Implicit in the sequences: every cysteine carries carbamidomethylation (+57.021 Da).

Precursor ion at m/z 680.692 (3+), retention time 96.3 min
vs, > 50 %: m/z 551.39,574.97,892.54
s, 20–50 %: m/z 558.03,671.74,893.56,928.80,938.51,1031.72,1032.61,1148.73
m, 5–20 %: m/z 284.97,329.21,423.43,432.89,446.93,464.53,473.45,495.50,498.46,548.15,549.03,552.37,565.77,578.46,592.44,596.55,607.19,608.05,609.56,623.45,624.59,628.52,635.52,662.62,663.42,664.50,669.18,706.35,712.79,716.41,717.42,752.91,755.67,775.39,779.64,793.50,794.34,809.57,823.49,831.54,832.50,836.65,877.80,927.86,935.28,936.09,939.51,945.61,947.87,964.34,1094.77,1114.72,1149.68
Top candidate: LAEIHTQVPIDSEALFEK (near certain, 99%)
Modifications: none
Chemical formula: C92H146N22O30
Matched intensity: 49%
Bonds covered: 10 of 17
Source protein: 5'-3' exonuclease (NWMN_1350, A0A0H3K8J5)
Residues: 245-262
Precursor neutral mass: 2039.054 Da
Order taken from the database: E3-Q7, S12-A14, F16-E17
Peak annotations:
574.97 y10^2
551.39 b10^2
892.54 b8
928.80 y16^2
1148.73 y10
893.56 b8+i
938.51 y8
495.50 b9^2
775.39 b7-H2O
809.57 b15^2
964.34 y17^2
793.50 b7
446.93 b8^2
624.59 y11^2
1149.68 y10+i
823.49 y7
423.43 y3
752.91 b14^2
939.51 y8+i
609.56 b11^2
947.87 b17^2
794.34 b7+i

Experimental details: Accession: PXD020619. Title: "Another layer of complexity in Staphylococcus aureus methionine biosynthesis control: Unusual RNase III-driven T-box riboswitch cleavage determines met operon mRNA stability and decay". The sample material stems from Staphylococcus aureus subsp. aureus str. Newman. Proteolysis: trypsin. Fragmentation mode: CID. Fragment masses are of low resolution, good to about 0.5 m/z.